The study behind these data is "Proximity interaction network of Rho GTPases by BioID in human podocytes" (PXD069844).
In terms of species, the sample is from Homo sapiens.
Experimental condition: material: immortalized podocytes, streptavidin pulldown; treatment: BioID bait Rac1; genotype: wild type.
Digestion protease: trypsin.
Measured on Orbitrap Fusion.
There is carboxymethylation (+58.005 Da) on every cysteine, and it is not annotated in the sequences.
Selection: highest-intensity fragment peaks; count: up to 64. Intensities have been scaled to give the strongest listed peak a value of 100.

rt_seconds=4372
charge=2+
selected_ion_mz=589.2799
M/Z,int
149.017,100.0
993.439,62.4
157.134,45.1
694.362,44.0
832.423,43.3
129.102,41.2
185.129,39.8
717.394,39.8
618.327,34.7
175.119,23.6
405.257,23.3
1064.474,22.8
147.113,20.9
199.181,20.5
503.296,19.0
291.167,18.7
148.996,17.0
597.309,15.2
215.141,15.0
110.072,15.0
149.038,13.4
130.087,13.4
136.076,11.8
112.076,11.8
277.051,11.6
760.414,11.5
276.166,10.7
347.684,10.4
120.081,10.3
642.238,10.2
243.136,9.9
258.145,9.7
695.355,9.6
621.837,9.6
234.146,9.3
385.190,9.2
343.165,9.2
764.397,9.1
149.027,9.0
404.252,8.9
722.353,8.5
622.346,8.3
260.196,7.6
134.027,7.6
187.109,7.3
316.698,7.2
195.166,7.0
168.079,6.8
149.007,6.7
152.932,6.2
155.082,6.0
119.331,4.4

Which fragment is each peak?
m/z 157.134: a2
m/z 175.119: y1
m/z 185.129: b2
m/z 276.166: y2
m/z 343.165: internal VDQ
m/z 503.296: y4
m/z 618.327: y5
m/z 717.394: y6
m/z 832.423: y7
m/z 993.439: y8
m/z 1064.474: y9

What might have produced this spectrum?
- LACDVDQVTR - 99%